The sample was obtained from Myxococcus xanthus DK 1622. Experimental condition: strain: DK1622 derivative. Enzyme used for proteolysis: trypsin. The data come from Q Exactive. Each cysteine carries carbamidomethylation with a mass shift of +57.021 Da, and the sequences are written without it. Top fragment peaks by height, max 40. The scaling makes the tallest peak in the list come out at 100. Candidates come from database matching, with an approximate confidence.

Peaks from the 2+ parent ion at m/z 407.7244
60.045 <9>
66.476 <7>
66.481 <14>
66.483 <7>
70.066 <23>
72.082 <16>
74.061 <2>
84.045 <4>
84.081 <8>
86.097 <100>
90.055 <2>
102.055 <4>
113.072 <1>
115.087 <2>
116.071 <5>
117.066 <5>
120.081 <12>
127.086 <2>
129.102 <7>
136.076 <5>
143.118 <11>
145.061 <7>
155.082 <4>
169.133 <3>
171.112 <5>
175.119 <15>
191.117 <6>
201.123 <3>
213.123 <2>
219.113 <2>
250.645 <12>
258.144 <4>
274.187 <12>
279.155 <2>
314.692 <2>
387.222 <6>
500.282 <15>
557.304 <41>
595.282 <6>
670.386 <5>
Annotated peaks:
m/z 175.119: y1 +R
m/z 274.187: y2 +V
m/z 500.282: y4 +PE
m/z 250.645: y4²⁺
m/z 557.304: y5 +G
m/z 279.155: y5²⁺
m/z 670.386: y6 +L
m/z 145.061: b2 +SG
m/z 258.144: b3 +L
m/z 60.045: a1
m/z 117.066: a2
m/z 127.086: internal GP-CO
m/z 143.118: internal GL-CO
m/z 155.082: internal GP
m/z 171.112: internal GL
m/z 70.066: imm P
m/z 72.082: imm V
m/z 84.045: imm E-H2O
m/z 86.097: imm L/I
m/z 102.055: imm E
Possible identities:
  SGLGPEVR [95%]
Modifications: none; Molecular formula: C34H59N11O12; Calculated monoisotopic mass: 813.4345 Da; Error: -0.3 ppm; Intensity explained: 74%; Cleavages seen: 5 of 7; Organism: Myxococcus xanthus; Observed mass: 813.434 Da; Residues whose order the peaks leave open: S1-G2, P5-E6